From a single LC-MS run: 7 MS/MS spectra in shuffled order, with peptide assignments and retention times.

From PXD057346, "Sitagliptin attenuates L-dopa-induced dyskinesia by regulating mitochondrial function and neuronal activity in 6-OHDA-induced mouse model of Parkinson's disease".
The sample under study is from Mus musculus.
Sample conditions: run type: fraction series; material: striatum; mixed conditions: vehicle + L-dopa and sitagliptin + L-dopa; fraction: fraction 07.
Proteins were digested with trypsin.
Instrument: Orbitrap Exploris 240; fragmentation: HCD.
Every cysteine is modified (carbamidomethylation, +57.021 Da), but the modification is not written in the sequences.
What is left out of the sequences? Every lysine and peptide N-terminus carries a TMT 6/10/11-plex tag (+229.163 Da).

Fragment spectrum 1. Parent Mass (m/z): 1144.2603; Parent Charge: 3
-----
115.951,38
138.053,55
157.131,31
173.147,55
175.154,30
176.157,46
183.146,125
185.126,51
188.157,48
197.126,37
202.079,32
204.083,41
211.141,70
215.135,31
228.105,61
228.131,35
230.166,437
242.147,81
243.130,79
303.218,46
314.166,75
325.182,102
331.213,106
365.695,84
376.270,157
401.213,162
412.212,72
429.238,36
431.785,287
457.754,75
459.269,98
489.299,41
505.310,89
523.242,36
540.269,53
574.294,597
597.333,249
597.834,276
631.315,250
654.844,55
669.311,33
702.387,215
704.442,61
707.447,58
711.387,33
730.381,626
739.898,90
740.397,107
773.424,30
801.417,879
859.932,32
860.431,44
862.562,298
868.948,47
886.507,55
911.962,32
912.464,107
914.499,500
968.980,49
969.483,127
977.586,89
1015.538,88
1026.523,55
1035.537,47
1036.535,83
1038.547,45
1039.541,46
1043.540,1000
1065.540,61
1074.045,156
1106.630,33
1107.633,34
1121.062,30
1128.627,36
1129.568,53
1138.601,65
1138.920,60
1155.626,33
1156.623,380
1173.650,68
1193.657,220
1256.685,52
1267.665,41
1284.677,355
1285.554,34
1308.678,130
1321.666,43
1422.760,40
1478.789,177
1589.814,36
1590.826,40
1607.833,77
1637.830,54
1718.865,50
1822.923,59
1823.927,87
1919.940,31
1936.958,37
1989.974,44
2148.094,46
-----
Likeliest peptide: TQDGVALEIQPLNSQEGLDSEDKEK
Confidence: 99%
Peak labels: internal AL-CO at 157.131, internal PL-CO at 183.146, internal AL at 185.126, internal NS at 202.079, internal PL at 211.141, internal LE-CO at 215.135, internal LN at 228.131, intact tag at 230.166, internal IQ at 242.147, internal LE at 243.130, a1 at 303.218, internal ALE at 314.166, internal PLN at 325.182, b1 at 331.213, y1 at 376.270, internal PLNS at 412.212, y3^2+ at 431.785, b2 at 459.269, y4^2+ at 489.299, y2 at 505.310, internal PLNSQ at 540.269, b3 at 574.294, y6^2+ at 597.333, y6^2+ isotope at 597.834, b4 at 631.315, y7^2+ at 654.844, internal PLNSQE at 669.311, y8-H2O^2+ at 702.387, y8^2+ at 711.387, b5 at 730.381, y9^2+ at 739.898, y9^2+ isotope at 740.397, a6 at 773.424, b6 at 801.417, y11-NH3^2+ at 859.932, y11-NH3^2+ isotope at 860.431, y3 at 862.562, a7 at 886.507, y12^2+ at 911.962, b7 at 914.499, y13^2+ at 968.980, y4 at 977.586, b8-NH3 at 1026.523, b8 at 1043.540, y15-NH3^2+ at 1065.540, y15^2+ at 1074.045, y5 at 1106.630, y5 isotope at 1107.633, a9 at 1128.627, y16-NH3^2+ at 1129.568, b9 at 1156.623, y6 at 1193.657, a10 at 1256.685, b10 at 1284.677, y7 at 1308.678, y9 at 1478.789, y10-H2O at 1589.814, y10-H2O isotope at 1590.826, y10 at 1607.833, y11-NH3 at 1718.865, y12 at 1822.923, b15 at 1823.927, y13-NH3 at 1919.940, y13 at 1936.958
RT: 73.9 min

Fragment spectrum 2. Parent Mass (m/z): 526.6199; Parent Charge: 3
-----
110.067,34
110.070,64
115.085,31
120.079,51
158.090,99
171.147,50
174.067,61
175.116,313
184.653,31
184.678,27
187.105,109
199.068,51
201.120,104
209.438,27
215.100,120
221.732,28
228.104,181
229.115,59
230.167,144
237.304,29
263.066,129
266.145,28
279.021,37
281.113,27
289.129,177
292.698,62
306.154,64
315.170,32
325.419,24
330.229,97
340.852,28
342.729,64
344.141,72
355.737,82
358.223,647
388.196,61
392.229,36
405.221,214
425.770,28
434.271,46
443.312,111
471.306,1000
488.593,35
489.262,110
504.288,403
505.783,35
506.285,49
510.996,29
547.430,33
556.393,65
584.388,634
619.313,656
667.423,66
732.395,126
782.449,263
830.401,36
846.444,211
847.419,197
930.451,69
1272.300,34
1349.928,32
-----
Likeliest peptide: QLLM[Oxidation]DLDVVMR
Confidence: 99%
Peak labels: y1-NH3 at 158.090, y1 at 175.116, internal DV-CO at 187.105, internal DL-CO at 201.120, internal DV at 215.100, internal DL at 229.115, intact tag at 230.167, internal M[Oxidation]D at 263.066, y2-NH3 at 289.129, y2 at 306.154, a1 at 330.229, internal DLD at 344.141, b1 at 358.223, y3-NH3 at 388.196, y3 at 405.221, a2 at 443.312, b2 at 471.306, y4 at 504.288, a3 at 556.393, b3 at 584.388, y5 at 619.313, b4-CH4SO at 667.423, y6 at 732.395, b5-CH4SO at 782.449, y7-NH3 at 830.401, b5 at 846.444, y7 at 847.419, y8-CH4SO at 930.451
RT: 95.5 min

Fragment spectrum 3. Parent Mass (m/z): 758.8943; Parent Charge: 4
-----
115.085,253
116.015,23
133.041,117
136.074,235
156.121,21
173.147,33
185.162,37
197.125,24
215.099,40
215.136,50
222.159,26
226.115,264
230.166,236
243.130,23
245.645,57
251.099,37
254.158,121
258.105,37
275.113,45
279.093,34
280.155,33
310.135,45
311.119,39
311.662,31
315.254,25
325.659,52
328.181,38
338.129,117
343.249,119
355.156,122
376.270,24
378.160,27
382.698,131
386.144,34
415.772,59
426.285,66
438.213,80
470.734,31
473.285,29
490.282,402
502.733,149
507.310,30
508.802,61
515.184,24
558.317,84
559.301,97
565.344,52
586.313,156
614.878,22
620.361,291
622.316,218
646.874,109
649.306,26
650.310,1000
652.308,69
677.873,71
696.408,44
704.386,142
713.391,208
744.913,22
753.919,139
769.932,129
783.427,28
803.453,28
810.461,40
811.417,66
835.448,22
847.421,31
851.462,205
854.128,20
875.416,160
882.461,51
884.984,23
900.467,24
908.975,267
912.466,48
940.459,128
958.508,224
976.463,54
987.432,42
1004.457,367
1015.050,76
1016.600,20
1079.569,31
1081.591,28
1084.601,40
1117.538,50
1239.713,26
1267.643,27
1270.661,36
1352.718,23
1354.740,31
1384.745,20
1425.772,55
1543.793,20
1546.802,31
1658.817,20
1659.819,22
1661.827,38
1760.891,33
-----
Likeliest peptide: LM[Oxidation]CPQEIVDYIADKKDVYE
Confidence: 99%
Peak labels: immonium C(cam) at 133.041, immonium Y at 136.074, internal VD at 215.099, internal EI-CO at 215.136, internal PQ at 226.115, intact tag at 230.166, internal EI at 243.130, internal DY-CO at 251.099, internal QE at 258.105, internal DY at 279.093, y2 at 311.119, a1 at 315.254, internal IVD at 328.181, b1 at 343.249, internal PQE at 355.156, internal VDY at 378.160, internal CPQ at 386.144, b2-CH4SO at 426.285, internal DK at 473.285, b2 at 490.282, internal CPQE at 515.184, b3-CH4SO at 586.313, y6^2+ at 620.361, a3 at 622.316, b3 at 650.310, y7^2+ at 677.873, y8-H2O^2+ at 704.386, y8^2+ at 713.391, y9^2+ at 769.932, b5-CH4SO at 811.417, a5 at 847.421, y10^2+ at 851.462, b5 at 875.416, y5 at 882.461, y11-NH3^2+ at 900.467, y11^2+ at 908.975, b6-CH4SO at 940.459, y12^2+ at 958.508, a6 at 976.463, b6-NH3 at 987.432, b6 at 1004.457, y13^2+ at 1015.050, y14^2+ at 1079.569, b7 at 1117.538, y6 at 1239.713, b17-H2O^2+ at 1352.718, y7 at 1354.740, y8 at 1425.772
RT: 101.4 min

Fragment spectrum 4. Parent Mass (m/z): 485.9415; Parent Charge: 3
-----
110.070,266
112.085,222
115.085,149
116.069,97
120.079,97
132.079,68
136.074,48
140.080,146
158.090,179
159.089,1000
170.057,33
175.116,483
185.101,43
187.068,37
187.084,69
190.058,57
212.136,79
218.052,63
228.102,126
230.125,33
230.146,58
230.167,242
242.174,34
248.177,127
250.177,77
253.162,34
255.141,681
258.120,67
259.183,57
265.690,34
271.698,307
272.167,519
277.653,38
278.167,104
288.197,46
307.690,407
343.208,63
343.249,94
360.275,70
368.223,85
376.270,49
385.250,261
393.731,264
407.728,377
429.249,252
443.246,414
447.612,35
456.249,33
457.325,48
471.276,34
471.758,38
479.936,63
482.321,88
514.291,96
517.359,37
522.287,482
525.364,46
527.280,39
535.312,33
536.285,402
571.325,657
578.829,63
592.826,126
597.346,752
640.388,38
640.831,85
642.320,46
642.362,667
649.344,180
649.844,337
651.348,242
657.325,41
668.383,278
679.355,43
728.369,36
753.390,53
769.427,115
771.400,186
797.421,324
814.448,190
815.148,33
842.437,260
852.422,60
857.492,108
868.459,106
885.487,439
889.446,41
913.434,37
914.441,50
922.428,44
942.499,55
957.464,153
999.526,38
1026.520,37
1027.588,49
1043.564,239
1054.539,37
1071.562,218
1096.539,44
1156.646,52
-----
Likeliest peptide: LRDAEAWLPR
Confidence: 99%
Peak labels: immonium R-NH3 at 112.085, y1-NH3 at 158.090, immonium W at 159.089, y1 at 175.116, internal DA at 187.068, internal AW-CO at 230.125, intact tag at 230.167, b2^2+ at 250.177, y2-NH3 at 255.141, internal AW at 258.120, y2 at 272.167, y4-NH3^2+ at 277.653, b3^2+ at 307.690, b4^2+ at 343.208, b1 at 343.249, y3-NH3 at 368.223, y3 at 385.250, b5^2+ at 407.728, b6^2+ at 443.246, precursor-H2O^3+ at 479.936, b2-NH3 at 482.321, b7-H2O^2+ at 527.280, b7^2+ at 536.285, y4 at 571.325, b8^2+ at 592.826, b3-NH3 at 597.346, y5 at 642.362, b4-NH3 at 668.383, y6-H2O at 753.390, y6 at 771.400, b5-NH3 at 797.421, b5 at 814.448, y7 at 842.437, a6 at 857.492, b6-NH3 at 868.459, b6 at 885.487, y8 at 957.464, a7 at 1043.564, b7-NH3 at 1054.539, b7 at 1071.562, y9-NH3 at 1096.539
RT: 60.8 min

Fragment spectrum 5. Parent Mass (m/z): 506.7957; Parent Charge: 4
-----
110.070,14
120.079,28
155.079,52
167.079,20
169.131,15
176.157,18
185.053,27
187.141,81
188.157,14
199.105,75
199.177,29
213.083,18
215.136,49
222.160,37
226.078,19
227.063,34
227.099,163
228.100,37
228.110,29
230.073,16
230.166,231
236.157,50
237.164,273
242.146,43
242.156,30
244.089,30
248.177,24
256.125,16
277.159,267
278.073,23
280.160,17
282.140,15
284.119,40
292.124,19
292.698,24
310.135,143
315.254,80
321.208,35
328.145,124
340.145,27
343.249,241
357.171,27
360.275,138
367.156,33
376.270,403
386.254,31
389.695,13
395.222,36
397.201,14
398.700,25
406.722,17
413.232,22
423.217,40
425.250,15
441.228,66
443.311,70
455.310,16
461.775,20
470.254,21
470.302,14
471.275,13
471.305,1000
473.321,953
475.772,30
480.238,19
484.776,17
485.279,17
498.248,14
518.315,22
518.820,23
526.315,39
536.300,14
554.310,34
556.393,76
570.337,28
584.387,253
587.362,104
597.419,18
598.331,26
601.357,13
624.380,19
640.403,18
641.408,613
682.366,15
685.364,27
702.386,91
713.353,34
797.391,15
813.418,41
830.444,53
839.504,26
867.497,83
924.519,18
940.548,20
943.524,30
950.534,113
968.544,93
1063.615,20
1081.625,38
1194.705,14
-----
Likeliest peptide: LQLGPETLLQDNPK
Confidence: 99%
Peak labels: internal GP at 155.079, internal TL-CO at 187.141, internal PE-CO at 199.105, internal TL at 215.136, internal PE at 227.099, internal DN at 230.073, intact tag at 230.166, y2^2+ at 237.164, internal QL at 242.146, internal QD at 244.089, internal GPE at 284.119, internal PET-H2O at 310.135, a1 at 315.254, internal PET at 328.145, b1 at 343.249, internal LQD at 357.171, y1 at 376.270, internal LGPE at 397.201, y5-H2O^2+ at 406.722, internal PETL at 441.228, a2 at 443.311, y2-H2O at 455.310, internal LLQD at 470.254, b2 at 471.305, y2 at 473.321, internal PETLL at 554.310, a3 at 556.393, y3-NH3 at 570.337, b3 at 584.387, y3 at 587.362, b4-NH3 at 624.380, b4 at 641.408, internal PETLLQ at 682.366, y4-NH3 at 685.364, y4 at 702.386, y5-NH3 at 813.418, y5 at 830.444, a6 at 839.504, b6 at 867.497, a7 at 940.548, y6 at 943.524, b7-H2O at 950.534, b7 at 968.544, b8-H2O at 1063.615, b8 at 1081.625, b9 at 1194.705
RT: 87.8 min

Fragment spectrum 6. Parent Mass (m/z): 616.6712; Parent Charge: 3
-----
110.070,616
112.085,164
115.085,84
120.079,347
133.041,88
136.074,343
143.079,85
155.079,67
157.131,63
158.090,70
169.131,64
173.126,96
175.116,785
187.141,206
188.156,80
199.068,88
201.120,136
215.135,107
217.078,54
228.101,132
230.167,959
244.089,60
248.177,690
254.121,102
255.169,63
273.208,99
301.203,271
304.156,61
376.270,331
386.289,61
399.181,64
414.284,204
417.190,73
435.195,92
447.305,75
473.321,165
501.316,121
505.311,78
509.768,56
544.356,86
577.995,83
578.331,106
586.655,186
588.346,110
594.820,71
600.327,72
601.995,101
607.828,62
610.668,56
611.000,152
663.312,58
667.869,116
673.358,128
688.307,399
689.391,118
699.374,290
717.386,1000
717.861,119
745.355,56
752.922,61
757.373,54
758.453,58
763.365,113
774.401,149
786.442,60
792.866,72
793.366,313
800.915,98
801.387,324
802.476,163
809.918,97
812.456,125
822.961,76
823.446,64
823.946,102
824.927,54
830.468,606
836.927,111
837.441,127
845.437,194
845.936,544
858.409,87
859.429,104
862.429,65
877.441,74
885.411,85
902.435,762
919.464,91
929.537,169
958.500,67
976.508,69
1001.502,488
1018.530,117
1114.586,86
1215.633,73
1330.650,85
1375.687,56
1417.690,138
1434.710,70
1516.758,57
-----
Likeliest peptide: AISDTLVTINRMER
Confidence: 99%
Peak labels: immonium R-NH3 at 112.085, y1-NH3 at 158.090, internal IS-CO at 173.126, y1 at 175.116, internal TL-CO at 187.141, internal DT-H2O at 199.068, internal IS at 201.120, internal TL at 215.135, internal DT at 217.078, intact tag at 230.167, a1 at 273.208, b1 at 301.203, y2 at 304.156, a2 at 386.289, b2 at 414.284, internal ISDT at 417.190, y3 at 435.195, a3 at 473.321, b3 at 501.316, y8^2+ at 509.768, y10-H2O^2+ at 607.828, precursor-H2O^3+ at 610.668, precursor-NH3^3+ at 611.000, y5-NH3 at 688.307, a5 at 689.391, b5-H2O at 699.374, b5 at 717.386, y12^2+ at 717.861, y13^2+ at 774.401, y6-NH3 at 801.387, a6 at 802.476, b6-H2O at 812.456, b6 at 830.468, b13^2+ at 837.441, y7-NH3 at 902.435, y7 at 919.464, b7 at 929.537, y8-NH3 at 1001.502, y8 at 1018.530, y9-NH3 at 1114.586, y10-NH3 at 1215.633, y11-NH3 at 1330.650, y12-NH3 at 1417.690, y12 at 1434.710
RT: 64.1 min

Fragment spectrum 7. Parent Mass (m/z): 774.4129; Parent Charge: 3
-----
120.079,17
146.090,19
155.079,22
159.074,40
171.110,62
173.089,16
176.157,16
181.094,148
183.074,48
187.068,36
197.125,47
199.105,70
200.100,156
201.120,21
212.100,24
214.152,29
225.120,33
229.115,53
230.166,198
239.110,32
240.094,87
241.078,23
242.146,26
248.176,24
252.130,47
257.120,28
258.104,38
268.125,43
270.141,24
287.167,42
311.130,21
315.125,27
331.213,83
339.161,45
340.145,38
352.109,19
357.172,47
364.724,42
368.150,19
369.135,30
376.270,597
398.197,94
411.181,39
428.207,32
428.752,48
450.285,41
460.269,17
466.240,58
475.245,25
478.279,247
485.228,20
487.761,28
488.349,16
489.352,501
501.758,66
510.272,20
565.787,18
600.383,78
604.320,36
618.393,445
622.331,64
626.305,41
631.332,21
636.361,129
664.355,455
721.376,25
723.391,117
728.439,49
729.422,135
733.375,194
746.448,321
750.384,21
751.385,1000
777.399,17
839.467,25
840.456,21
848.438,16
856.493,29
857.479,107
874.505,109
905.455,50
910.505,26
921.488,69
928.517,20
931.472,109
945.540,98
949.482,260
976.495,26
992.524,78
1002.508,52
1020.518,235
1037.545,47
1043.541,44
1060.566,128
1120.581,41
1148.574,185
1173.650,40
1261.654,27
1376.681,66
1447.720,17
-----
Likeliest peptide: TFWSPTAQLDAQQEIK
Confidence: 99%
Peak labels: immonium F at 120.079, internal TA-H2O at 155.079, internal DA-CO at 159.074, internal PT-CO at 171.110, internal TA at 173.089, internal PT-H2O at 181.094, internal DA at 187.068, internal PT at 199.105, internal AQ at 200.100, internal LD-CO at 201.120, internal QL-CO at 214.152, internal LD at 229.115, intact tag at 230.166, internal QE-H2O at 240.094, internal QL at 242.146, internal PTA-H2O at 252.130, internal QQ at 257.120, internal QE at 258.104, internal PTA at 270.141, internal DAQ at 315.125, b1 at 331.213, internal QLD at 357.172, y4-H2O^2+ at 364.724, y1 at 376.270, internal PTAQ at 398.197, internal AQLD at 428.207, y5-H2O^2+ at 428.752, a2 at 450.285, b2-H2O at 460.269, b2 at 478.279, y2 at 489.352, y3-H2O at 600.383, y3 at 618.393, internal PTAQLD at 626.305, a3 at 636.361, b3 at 664.355, a4 at 723.391, y4-H2O at 728.439, y4-NH3 at 729.422, b4-H2O at 733.375, y4 at 746.448, b4 at 751.385, b5 at 848.438, y5-H2O at 856.493, y5-NH3 at 857.479, y5 at 874.505, a6 at 921.488, y6-NH3 at 928.517, b6-H2O at 931.472, y6 at 945.540, b6 at 949.482, a7 at 992.524, b7-H2O at 1002.508, b7 at 1020.518, y7-NH3 at 1043.541, y7 at 1060.566, a8 at 1120.581, b8 at 1148.574, y8 at 1173.650, b9 at 1261.654, b10 at 1376.681, b11 at 1447.720
RT: 85.0 min